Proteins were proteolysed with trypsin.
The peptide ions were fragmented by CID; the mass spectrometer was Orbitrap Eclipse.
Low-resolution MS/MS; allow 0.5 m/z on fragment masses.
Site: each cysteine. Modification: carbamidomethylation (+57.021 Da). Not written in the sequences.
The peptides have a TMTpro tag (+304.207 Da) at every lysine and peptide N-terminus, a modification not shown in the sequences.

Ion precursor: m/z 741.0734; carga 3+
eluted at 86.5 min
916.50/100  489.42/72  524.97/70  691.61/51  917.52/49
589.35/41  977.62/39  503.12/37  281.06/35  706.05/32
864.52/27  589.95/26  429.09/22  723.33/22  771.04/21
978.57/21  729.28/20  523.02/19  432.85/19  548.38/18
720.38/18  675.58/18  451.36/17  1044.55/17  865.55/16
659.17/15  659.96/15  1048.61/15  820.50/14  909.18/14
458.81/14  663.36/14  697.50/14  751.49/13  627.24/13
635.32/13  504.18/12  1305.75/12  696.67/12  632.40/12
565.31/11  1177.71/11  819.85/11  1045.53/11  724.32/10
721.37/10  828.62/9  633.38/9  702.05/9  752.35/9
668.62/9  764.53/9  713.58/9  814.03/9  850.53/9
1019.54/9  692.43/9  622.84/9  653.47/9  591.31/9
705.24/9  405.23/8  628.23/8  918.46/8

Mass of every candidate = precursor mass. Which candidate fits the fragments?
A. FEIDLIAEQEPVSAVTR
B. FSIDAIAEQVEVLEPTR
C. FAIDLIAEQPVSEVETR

C, that is, FAIDLIAEQPVSEVETR.

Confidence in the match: firm, 99%
Labelled peaks: y8 916.50 | b6²⁺ 489.42 | b7²⁺ 524.97 | y8+i 917.52 | b8²⁺ 589.35 | b6 977.62 | b5 864.52 | b6+i 978.57 | y9²⁺ 523.02 | y6 720.38 | y9 1044.55 | b5+i 865.55 | b7 1048.61 | b14²⁺ 909.18 | y8²⁺ 458.81 | b4 751.49 | b9 1305.75 | b8 1177.71 | y9+i 1045.53 | y6+i 721.37 | y5 633.38 | b10²⁺ 702.05 | y11²⁺ 622.84 | b9²⁺ 653.47 | y3 405.23